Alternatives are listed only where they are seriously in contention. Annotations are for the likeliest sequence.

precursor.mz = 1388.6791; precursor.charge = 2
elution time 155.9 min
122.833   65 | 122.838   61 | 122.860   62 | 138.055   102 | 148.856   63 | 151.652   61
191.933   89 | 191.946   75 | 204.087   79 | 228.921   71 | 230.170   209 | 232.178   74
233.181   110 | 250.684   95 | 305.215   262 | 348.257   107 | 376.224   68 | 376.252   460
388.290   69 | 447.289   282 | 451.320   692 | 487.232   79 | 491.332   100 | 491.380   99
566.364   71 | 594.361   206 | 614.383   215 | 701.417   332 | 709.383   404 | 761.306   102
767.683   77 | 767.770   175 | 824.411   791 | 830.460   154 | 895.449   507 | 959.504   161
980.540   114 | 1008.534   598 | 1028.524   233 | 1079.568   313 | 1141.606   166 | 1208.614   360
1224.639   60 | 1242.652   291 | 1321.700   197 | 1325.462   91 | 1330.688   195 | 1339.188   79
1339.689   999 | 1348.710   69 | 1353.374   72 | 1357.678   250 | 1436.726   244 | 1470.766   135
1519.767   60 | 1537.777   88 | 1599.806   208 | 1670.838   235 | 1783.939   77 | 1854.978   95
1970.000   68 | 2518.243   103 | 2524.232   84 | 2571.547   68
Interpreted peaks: y(1) (451.320), y(2) (614.383), y(3) (701.417), y(4) (830.460), y(5) (959.504), b(1) (376.252), b(2) (447.289), b(3) (594.361), b(4) (709.383), b(5) (824.411), b(6) (895.449), b(7) (1008.534), b(8) (1079.568), b(9) (1208.614), b(10) (1321.700), b(11) (1436.726), b(12) (1537.777), y(6)-H3PO4 (1028.524), y(7)-H3PO4 (1141.606), y(8)-H3PO4 (1242.652), y(9)-H3PO4 (1357.678), y(10)-H3PO4 (1470.766), y(11)-H3PO4 (1599.806), y(12)-H3PO4 (1670.838), y(13)-H3PO4 (1783.939), y(14)-H3PO4 (1854.978), y(15)-H3PO4 (1970.000), b(12)-H2O (1519.767), a(1) (348.257), a(3) (566.364), a(7) (980.540), p-H3PO4 2+ (1339.689), whole tag (305.215)
Top hit: (+304.21)-AAFDDAIAELDTLS(+79.97)EESYK(+304.21)
Assignment confidence: 0.99
Chemical formula: C107[13C]14H189N22[15N]4O45P; Calculated monoisotopic mass: 2775.3389 Da; Matched intensity: 77%; Cleavages seen: 17 of 18; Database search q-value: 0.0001; Residues the ladder does not order: L13-S14

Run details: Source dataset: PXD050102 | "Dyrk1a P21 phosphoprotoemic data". Sample: Mus musculus. Sample details: material: whole brain; time: postnatal day 21; extract: phosphopeptide immunoaffinity enrichment. Digestion protease: trypsin. The fragmentation method was HCD, and the measurements were made on Orbitrap Fusion.